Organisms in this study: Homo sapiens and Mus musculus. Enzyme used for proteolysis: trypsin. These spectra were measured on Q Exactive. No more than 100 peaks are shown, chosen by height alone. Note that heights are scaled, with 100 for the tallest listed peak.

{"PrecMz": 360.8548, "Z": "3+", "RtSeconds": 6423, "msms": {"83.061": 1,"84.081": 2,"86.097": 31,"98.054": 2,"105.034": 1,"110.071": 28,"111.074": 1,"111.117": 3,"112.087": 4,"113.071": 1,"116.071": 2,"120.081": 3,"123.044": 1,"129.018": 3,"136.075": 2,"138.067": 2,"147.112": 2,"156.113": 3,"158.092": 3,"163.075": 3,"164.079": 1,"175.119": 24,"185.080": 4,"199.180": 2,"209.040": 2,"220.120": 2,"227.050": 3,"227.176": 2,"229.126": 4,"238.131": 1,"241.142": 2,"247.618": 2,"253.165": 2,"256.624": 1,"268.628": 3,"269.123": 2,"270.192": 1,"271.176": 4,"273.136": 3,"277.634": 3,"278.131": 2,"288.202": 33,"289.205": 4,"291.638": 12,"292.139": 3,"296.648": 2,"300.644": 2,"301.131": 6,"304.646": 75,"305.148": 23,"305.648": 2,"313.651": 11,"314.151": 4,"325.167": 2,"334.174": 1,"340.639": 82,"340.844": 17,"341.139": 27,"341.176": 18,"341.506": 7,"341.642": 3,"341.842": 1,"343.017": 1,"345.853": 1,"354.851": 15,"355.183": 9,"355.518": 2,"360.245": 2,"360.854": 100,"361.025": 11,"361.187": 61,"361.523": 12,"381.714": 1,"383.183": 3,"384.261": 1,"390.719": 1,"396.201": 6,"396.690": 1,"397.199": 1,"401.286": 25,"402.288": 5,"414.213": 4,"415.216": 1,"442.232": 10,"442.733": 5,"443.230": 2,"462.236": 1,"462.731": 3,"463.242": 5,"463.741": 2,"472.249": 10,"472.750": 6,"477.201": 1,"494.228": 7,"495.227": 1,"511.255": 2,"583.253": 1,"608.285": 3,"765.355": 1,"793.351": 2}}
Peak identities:
m/z 175.119: y1
m/z 288.202: y2
m/z 401.286: y3
m/z 277.634: y4²⁺
m/z 334.174: y5²⁺
m/z 390.719: y6²⁺
m/z 472.249: y7²⁺
m/z 301.131: b2
m/z 414.213: b3
m/z 340.639: b5²⁺
m/z 793.351: b6
m/z 158.092: y1-NH3
m/z 270.192: y2-H2O
m/z 271.176: y2-NH3
m/z 384.261: y3-NH3
m/z 268.628: y4-H2O²⁺
m/z 269.123: y4-NH3²⁺
m/z 325.167: y5-H2O²⁺
m/z 381.714: y6-H2O²⁺
m/z 463.242: y7-H2O²⁺
m/z 396.201: b3-H2O
m/z 273.136: a2
m/z 765.355: a6
m/z 354.851: prec-H2O³⁺
m/z 360.854: prec³⁺
m/z 199.180: int IL-CO
m/z 227.176: int IL
m/z 86.097: immonium L/I
m/z 110.071: immonium H
m/z 112.087: immonium R-NH3
m/z 136.075: immonium Y
m/z 111.074: immonium H M+1
m/z 289.205: y2 M+1
m/z 341.139: b5²⁺ M+1
m/z 341.642: b5²⁺ M+2
m/z 355.183: prec-H2O³⁺ M+1
m/z 355.518: prec-H2O³⁺ M+2
m/z 361.187: prec³⁺ M+1
m/z 361.523: prec³⁺ M+2
m/z 402.288: y3 M+1
m/z 415.216: b3 M+1
m/z 463.741: y7-H2O²⁺ M+1
m/z 472.750: y7²⁺ M+1
Proposed peptides:
1. HYILDLLR and a calcium ion in place of two protons (+37.947 Da), position not fixed by the fragments - high, 90%